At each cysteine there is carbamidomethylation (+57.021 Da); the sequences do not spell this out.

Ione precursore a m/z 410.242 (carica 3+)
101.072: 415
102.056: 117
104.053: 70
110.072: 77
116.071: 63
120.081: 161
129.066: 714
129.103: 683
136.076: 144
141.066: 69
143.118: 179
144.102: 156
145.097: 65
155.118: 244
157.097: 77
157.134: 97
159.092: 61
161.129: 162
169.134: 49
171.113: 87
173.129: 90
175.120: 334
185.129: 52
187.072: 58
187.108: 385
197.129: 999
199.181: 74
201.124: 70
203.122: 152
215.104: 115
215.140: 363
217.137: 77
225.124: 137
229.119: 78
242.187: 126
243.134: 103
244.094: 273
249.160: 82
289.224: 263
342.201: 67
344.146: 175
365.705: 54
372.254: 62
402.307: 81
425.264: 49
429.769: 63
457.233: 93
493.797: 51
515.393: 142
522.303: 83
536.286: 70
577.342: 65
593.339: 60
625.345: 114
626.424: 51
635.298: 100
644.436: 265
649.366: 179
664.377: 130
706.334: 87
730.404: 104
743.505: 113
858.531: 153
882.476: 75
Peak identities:
* 161.129 = y1 +K[+14.0157]
* 289.224 = y2 +K
* 402.307 = y3 +L
* 515.393 = y4 +L
* 644.436 = y5 +E
* 743.505 = y6 +V
* 372.254 = y6++
* 858.531 = y7 +D
* 429.769 = y7++
* 493.797 = y9++ +GA
* 243.134 = b2 +EI
* 143.118 = y1-H2O
* 144.102 = y1-NH3
* 626.424 = y5-H2O
* 225.124 = b2-H2O
* 102.056 = a1
* 215.140 = a2
* 244.094 = int GAD
* 342.201 = int VEL
* 344.146 = int DVE
* 457.233 = int DVEL
First choice: EIGADVELLKK[+14.0157] [0.90]
Calculated monoisotopic mass: 1227.7075 Da | Bond coverage: 8 of 10 | Species: Neurospora crassa | Precursor neutral mass: 1227.704 Da | Stretches of unproven order: E1-I2, G3-A4

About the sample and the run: Origin (species): Neurospora crassa. The sample: strain: FGSC 2489; genotype: wild type; medium: Vogel's salts, pre-grown on 2% sucrose; treatment: cellobiose; dose: 0.5%; time: 2 minute. Enzyme used for proteolysis: trypsin. Instrument = Q Exactive.